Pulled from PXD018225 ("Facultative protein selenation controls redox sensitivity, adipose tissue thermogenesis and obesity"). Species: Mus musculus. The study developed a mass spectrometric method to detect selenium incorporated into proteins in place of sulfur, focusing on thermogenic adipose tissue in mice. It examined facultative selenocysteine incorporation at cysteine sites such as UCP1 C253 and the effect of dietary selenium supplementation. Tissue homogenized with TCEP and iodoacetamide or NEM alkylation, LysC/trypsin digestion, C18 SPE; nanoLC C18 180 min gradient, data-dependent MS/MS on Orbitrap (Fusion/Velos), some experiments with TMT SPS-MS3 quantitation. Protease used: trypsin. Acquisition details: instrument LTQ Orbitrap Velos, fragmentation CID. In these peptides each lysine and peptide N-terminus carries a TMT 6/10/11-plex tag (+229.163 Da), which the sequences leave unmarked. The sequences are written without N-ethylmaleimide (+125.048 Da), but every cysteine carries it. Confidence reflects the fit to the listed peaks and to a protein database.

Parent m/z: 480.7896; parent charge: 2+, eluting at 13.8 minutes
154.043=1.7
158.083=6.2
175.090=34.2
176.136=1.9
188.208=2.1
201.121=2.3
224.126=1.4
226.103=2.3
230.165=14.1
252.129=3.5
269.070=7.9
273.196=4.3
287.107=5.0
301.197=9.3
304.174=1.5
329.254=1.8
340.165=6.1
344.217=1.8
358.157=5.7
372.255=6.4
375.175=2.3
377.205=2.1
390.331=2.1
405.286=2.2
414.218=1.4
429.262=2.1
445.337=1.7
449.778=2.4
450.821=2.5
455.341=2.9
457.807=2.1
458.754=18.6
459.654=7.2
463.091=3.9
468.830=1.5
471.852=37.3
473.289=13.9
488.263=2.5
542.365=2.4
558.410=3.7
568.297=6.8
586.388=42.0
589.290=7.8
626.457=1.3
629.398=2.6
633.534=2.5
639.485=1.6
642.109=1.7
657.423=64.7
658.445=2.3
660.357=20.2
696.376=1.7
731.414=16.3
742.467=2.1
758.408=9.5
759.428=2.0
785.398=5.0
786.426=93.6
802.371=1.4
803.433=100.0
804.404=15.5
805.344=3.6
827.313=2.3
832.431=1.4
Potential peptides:
1) ATALAER - 60%
Observed mass: 959.565 Da
Fragment ions:
154.043=1.7 (?)
158.083=6.2 (?)
175.090=34.2 (?)
176.136=1.9 (?)
188.208=2.1 (?)
201.121=2.3 (?)
224.126=1.4 (?)
226.103=2.3 (?)
230.165=14.1 (whole tag)
252.129=3.5 (?)
269.070=7.9 (?)
273.196=4.3 (?)
287.107=5.0 (?)
301.197=9.3 (b1)
304.174=1.5 (?)
329.254=1.8 (?)
340.165=6.1 (?)
344.217=1.8 (?)
358.157=5.7 (y3-NH3)
372.255=6.4 (?)
375.175=2.3 (?)
377.205=2.1 (?)
390.331=2.1 (?)
405.286=2.2 (?)
414.218=1.4 (?)
429.262=2.1 (?)
445.337=1.7 (?)
449.778=2.4 (?)
450.821=2.5 (?)
455.341=2.9 (?)
457.807=2.1 (?)
458.754=18.6 (?)
459.654=7.2 (?)
463.091=3.9 (?)
468.830=1.5 (?)
471.852=37.3 (?)
473.289=13.9 (b3)
488.263=2.5 (y4)
542.365=2.4 (?)
558.410=3.7 (?)
568.297=6.8 (?)
586.388=42.0 (b4)
589.290=7.8 (?)
626.457=1.3 (?)
629.398=2.6 (?)
633.534=2.5 (?)
639.485=1.6 (?)
642.109=1.7 (?)
657.423=64.7 (b5)
658.445=2.3 (?)
660.357=20.2 (y6)
696.376=1.7 (?)
731.414=16.3 (?)
742.467=2.1 (?)
758.408=9.5 (?)
759.428=2.0 (?)
785.398=5.0 (?)
786.426=93.6 (b6)
802.371=1.4 (?)
803.433=100.0 (?)
804.404=15.5 (?)
805.344=3.6 (?)
827.313=2.3 (?)
832.431=1.4 (?)